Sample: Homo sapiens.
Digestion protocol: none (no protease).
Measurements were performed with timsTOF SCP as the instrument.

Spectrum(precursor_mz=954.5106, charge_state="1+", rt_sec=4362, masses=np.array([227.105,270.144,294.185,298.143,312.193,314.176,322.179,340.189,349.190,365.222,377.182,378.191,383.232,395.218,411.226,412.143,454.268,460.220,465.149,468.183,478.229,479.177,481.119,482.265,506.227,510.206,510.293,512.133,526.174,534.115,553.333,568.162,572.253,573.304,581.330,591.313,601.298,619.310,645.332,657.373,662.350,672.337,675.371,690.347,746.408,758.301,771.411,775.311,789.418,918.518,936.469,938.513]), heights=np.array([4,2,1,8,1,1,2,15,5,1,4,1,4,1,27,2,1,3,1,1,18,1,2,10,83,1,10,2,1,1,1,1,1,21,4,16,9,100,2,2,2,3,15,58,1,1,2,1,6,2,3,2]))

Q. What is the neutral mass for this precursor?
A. 953.503 Da, found by subtracting 1.00728 from the m/z and multiplying the difference by 1.

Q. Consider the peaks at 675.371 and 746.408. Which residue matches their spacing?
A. A residue mass of 71.037, that of alanine (A), matches the observed gap of 71.037.

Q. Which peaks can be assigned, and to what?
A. 675.371: y6; 746.408: y7; 377.182: b4; 506.227: b5; 619.310: b6; 690.347: b7; 789.418: b8; 601.298: b6-H2O; 672.337: b7-H2O; 771.411: b8-H2O; 349.190: a4; 478.229: a5; 591.313: a6; 662.350: a7; 227.105: internal PE; 298.143: internal APE; 314.176: internal ELA; 322.179: internal PEL-H2O; 340.189: internal PEL; 411.226: internal APEL; 510.293: internal PELAV; 378.191: b4 M+1

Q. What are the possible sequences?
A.
  [-17.0265]-QPAPELAVF: 99%

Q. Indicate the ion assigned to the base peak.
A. m/z 619.310 is assigned as b6, that is, the first 6 residues (QPAPEL), charge 1+.

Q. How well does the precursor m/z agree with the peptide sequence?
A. Theoretical m/z 954.4931; mass error +18.3 ppm.

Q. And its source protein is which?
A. Centriole and centriolar satellite protein OFD1 (OFD1, O75665), residues 474 to 482.